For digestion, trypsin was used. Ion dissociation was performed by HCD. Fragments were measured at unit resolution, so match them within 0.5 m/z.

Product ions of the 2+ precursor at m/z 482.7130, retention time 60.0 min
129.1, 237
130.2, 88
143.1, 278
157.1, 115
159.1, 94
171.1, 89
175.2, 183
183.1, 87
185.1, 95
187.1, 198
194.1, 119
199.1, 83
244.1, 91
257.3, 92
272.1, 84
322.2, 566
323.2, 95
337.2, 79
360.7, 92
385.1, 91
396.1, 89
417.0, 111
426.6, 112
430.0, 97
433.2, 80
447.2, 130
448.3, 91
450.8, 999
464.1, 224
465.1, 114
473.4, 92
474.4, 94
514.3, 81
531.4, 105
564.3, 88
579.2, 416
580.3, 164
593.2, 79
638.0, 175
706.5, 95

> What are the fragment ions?
175.2 = y1 | 322.2 = y2 | 580.3 = y4 | 257.3 = b2 | 385.1 = b3 | 514.3 = b4 | 433.2 = y3-H2O

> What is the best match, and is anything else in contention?
* QQQEEM(+15.99)R - 95%

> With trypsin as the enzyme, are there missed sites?
Count: 0.